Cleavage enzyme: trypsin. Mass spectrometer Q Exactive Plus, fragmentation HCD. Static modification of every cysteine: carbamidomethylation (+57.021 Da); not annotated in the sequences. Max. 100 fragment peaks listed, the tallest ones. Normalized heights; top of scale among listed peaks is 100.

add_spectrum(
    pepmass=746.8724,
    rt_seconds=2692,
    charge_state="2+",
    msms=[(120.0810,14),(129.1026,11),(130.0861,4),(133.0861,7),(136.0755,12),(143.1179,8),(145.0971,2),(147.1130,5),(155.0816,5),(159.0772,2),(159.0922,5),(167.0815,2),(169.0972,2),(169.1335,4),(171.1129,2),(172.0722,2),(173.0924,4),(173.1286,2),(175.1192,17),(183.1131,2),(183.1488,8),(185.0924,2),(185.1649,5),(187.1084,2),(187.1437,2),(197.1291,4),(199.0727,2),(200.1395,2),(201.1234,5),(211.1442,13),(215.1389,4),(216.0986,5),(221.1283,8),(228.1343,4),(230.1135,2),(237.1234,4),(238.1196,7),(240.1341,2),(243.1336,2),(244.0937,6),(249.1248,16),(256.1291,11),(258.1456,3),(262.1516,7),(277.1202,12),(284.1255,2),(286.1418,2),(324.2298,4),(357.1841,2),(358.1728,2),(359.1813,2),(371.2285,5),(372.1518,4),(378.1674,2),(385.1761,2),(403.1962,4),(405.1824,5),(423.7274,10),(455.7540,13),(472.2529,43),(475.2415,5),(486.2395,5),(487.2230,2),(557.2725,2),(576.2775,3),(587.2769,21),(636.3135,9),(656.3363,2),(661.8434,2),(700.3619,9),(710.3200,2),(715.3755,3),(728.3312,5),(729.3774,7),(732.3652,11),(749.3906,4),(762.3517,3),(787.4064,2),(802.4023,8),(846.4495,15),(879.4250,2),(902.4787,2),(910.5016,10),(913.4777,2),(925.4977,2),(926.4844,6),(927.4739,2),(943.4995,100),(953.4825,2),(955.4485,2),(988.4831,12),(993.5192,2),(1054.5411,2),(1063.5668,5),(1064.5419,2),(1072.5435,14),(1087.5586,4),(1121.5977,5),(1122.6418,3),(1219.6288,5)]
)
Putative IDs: {"ATTFEPPLGSGPYR": "99%"}
Modifications: none; Calculated mass: 1491.7358 Da; Intensity explained: 55%; Backbone bonds with an ion: 7 of 13; Measured neutral mass: 1491.730 Da
Fragment ions: imm(F) at 120.0810, imm(Y) at 136.0755, internal LG-CO at 143.1179, a2 at 145.0971, b2-H2O at 155.0816, internal LG at 171.1129, b2 at 173.0924, y1 at 175.1192, internal PL-CO at 183.1488, internal PL at 211.1442, internal TF-CO at 221.1283, internal LGS-H2O at 240.1341, internal TF at 249.1248, b3-H2O at 256.1291, internal LGS at 258.1456, internal FE at 277.1202, internal TFE at 378.1674, b4-H2O at 403.1962, y8 2+ at 423.7274, y9 2+ at 472.2529, y6 at 636.3135, y7-NH3 at 732.3652, y7 at 749.3906, y8 at 846.4495, y9-H2O at 925.4977, y9-NH3 at 926.4844, y9 at 943.4995, y10-H2O at 1054.5411, y10 at 1072.5435